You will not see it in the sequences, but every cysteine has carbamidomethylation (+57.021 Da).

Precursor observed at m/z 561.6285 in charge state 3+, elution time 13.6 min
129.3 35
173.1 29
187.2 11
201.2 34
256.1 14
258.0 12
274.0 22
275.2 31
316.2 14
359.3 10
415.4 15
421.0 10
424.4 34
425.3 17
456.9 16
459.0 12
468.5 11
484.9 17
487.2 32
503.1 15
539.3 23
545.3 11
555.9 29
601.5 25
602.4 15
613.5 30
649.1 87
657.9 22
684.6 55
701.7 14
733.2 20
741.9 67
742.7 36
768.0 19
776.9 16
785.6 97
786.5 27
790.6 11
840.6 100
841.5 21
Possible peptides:
1. LSDAADAAKPGAKPDAGK: very high
Calculated monoisotopic mass: 1681.8635 Da
Bonds covered: 9 of 17
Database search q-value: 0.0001
Protein's organism: Methylorubrum extorquens
Observed mass: 1681.864 Da
Assigned peaks: 173.1 is a2+, 187.2 is y2-NH3+, 201.2 is b2+, 275.2 is y3+, 316.2 is b3+, 421.0 is y9++, 456.9 is y15+++, 484.9 is y10++, 487.2 is y5+, 613.5 is y13++, 649.1 is y14++, 684.6 is y15++, 741.9 is y16++, 785.6 is y17++, 840.6 is y9+, 841.5 is y9+ 13C

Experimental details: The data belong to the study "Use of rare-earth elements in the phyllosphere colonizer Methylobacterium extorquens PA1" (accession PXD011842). The sample originates from Methylorubrum extorquens PA1. The peptides result from digestion with trypsin. Acquisition details: instrument Orbitrap Fusion, fragmentation HCD. Fragment m/z values are accurate only to about 0.5.